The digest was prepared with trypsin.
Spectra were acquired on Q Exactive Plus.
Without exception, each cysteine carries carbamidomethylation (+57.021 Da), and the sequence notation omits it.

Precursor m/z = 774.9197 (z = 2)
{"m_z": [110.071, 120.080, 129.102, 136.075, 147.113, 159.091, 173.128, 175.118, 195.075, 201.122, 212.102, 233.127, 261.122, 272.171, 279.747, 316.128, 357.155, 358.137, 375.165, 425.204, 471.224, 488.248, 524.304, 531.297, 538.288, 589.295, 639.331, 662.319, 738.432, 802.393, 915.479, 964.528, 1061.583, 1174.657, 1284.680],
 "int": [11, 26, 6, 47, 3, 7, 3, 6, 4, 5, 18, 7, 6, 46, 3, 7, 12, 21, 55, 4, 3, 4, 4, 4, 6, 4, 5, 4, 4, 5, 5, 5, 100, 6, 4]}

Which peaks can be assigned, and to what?
y1-H2O: 129.102
imm. Y: 136.075
y1: 147.113
b2-NH3: 195.075
b2: 212.102
int(PY-CO): 233.127
int(PY): 261.122
b3-H2O: 357.155
b3-NH3: 358.137
b3: 375.165
int(PPET): 425.204
b4-NH3: 471.224
b4: 488.248
y4: 524.304
y9^2+: 531.297
int(PPETI): 538.288
int(PPETIT): 639.331
y6: 738.432
y8: 964.528
y9: 1061.583
y10: 1174.657

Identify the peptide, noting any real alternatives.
{"NPYLPPETITYLK": "very high"}